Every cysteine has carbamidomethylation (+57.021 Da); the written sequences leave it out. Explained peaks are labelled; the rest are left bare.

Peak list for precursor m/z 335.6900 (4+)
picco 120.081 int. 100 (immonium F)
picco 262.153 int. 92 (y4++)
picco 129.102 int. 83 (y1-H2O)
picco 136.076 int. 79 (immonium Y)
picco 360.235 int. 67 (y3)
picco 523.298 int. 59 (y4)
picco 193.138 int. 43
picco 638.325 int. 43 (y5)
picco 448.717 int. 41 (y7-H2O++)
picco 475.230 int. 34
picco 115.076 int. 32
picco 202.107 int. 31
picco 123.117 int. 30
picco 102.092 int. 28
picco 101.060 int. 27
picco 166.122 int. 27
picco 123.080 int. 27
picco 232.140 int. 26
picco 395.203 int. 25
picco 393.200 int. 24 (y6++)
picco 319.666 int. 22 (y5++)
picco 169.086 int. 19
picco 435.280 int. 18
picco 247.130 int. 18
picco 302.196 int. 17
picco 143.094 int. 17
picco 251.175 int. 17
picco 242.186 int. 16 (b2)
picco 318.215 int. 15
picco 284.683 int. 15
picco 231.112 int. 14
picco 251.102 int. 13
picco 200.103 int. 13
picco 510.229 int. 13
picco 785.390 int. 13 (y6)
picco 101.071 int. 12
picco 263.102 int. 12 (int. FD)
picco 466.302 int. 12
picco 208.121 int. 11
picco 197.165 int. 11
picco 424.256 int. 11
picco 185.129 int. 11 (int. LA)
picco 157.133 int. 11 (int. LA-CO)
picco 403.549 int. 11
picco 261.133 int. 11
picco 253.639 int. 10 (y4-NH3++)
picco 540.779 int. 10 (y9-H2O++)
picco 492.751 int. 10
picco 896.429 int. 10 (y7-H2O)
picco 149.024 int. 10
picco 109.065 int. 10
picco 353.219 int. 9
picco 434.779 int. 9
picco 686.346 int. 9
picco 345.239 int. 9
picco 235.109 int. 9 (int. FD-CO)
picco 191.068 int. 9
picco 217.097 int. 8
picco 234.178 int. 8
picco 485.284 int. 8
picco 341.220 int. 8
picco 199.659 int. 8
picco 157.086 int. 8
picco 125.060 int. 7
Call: LKLAQ[+0.9840]FDYGRK
Assignment confidence: fairly high, 90%
Other candidates: LKLAQFDYGRK as its M+1 isotope - very low, 5%
Formula: C62H98N16O17
Theoretical neutral mass: 1338.7296 Da
Precursor error: +1.0 ppm
Share of listed intensity explained: 49%

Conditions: Sample organism: Homo sapiens. Sample details: tag: TAP. Enzymatic digestion was performed using trypsin. Fragmentation was done with HCD.